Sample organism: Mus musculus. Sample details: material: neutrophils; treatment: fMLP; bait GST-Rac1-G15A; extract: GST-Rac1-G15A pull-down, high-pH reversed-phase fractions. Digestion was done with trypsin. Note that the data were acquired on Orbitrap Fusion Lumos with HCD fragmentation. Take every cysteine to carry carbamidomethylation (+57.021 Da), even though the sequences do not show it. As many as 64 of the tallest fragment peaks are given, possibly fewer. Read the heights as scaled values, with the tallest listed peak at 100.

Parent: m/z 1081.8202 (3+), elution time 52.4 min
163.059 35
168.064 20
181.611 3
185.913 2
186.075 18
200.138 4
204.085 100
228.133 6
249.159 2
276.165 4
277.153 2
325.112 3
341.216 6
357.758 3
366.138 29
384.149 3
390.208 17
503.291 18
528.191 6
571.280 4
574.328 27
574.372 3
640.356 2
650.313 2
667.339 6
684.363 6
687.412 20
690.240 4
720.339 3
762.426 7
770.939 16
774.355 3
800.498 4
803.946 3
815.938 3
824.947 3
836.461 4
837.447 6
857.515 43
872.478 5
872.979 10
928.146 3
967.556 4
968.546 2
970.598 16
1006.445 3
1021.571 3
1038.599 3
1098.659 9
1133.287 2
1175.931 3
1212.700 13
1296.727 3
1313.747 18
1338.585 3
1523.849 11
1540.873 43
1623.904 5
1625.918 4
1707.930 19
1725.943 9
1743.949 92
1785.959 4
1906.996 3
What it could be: {"N(+1702.58)LTNQLGLLAINTR": 0.90}
Mods: an N-glycan of composition HexNAc2Hex8 on N1 | Monoisotopic mass: 3242.4546 Da | Cleavages seen: 11 of 13 | Protein match: Myeloperoxidase (Mpo, P11247) | Residues: 329-342 | Taxon: Mus musculus | Precursor neutral mass: 3242.439 Da | Stretches of unproven order: N1-L2, T13-R14
Assignments: 276.165: y2, 390.208: y3, 503.291: y4, 574.328: y5, 687.412: y6, 800.498: y7, 857.515: y8, 970.598: y9, 1098.659: y10, 1212.700: y11, 1313.747: y12, 228.133: b2, 571.280: b5, 684.363: b6, 967.556: b9, 1038.599: b10, 1296.727: y12-17, 667.339: b6-17, 836.461: b8-18, 837.447: b8-17, 1021.571: b10-17, 200.138: a2, 168.064: HexNAc-2H2O, 186.075: HexNAc-H2O, 204.085: HexNAc, 366.138: HexHexNAc, 528.191: Hex2HexNAc, 770.939: Y0^2+, 872.478: Y1^2+, 1540.873: Y0, 1743.949: Y1